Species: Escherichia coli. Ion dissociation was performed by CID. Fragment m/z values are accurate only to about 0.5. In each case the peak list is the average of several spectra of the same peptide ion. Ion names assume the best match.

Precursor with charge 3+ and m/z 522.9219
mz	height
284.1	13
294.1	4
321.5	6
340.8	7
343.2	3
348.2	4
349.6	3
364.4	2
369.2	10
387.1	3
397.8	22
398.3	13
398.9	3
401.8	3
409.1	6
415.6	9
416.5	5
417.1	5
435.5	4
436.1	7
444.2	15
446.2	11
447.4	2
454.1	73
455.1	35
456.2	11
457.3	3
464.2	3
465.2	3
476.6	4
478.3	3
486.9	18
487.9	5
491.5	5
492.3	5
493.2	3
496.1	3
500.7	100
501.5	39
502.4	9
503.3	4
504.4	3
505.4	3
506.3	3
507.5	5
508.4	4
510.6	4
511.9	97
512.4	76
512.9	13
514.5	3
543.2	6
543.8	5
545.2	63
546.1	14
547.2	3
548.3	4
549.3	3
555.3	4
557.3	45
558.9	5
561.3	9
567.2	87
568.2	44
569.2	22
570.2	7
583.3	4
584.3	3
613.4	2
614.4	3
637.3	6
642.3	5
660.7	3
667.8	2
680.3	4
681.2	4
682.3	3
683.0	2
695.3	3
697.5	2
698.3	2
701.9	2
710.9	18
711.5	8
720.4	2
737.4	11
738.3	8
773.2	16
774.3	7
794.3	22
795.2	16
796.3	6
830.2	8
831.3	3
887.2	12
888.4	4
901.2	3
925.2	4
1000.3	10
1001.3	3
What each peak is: {"y4++": 284.1, "y2": 294.1, "y6++": 369.2, "y7++": 397.8, "b8++": 415.6, "b9++": 444.2, "b4": 446.2, "b4 M+1": 447.4, "y3": 454.1, "b10++": 500.7, "y9++": 511.9, "b5": 545.2, "b5 M+1": 546.1, "b11++": 557.3, "y10++": 561.3, "y4": 567.2, "b6": 642.3, "y5": 680.3, "b13++ or y13-H2O++": 710.9, "y6": 737.4, "b7": 773.2, "b7 M+1": 774.3, "y7": 794.3, "b9": 887.2, "b10": 1000.3, "b10 M+1": 1001.3}
Suggested sequence: KDAMVPMGGLLC[Carbamidomethyl]M[Oxidation]K
Probability: 0.99
Molecular formula: C65H115N17O19S4
Explained intensity: 55%
Bonds covered: 9 of 13
Source protein: Tryptophanase (tnaA, P0A853)
Residues: 270-283
Order not fixed by the main ion series: K1-M4, M13-K14